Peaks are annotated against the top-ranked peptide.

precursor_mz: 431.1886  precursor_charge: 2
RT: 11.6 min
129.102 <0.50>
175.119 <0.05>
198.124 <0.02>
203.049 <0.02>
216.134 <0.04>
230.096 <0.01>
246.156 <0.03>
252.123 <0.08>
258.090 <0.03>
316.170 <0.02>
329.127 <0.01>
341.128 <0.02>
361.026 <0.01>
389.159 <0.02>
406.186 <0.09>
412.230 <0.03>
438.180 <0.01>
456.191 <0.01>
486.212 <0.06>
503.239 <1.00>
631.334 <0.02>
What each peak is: 175.119 [y1], 198.124 [internal SK-H2O], 203.049 [a2], 216.134 [internal SK], 230.096 [internal PC[+57.0215]-CO], 246.156 [y2], 252.123 [y4^2], 258.090 [internal PC[+57.0215]], 316.170 [y5^2], 329.127 [internal PC[+57.0215]A], 341.128 [b3-H2O], 389.159 [y3-NH3], 406.186 [y3], 438.180 [b4-H2O], 456.191 [b4], 486.212 [y4-NH3], 503.239 [y4], 631.334 [y5]
Match: C[+39.9949]SKPC[+57.0215]AR
Probability correct: 0.75
Alternative assignments: n/a
Neutral mass: 860.363 Da

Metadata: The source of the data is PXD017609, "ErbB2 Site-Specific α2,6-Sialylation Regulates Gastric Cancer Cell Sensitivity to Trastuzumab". The sample material stems from Homo sapiens. Conditions of this sample: material: ErbB2 immunoprecipitate, gel band. The proteins were cleaved with trypsin. Note that the data were acquired on Orbitrap Fusion with HCD fragmentation.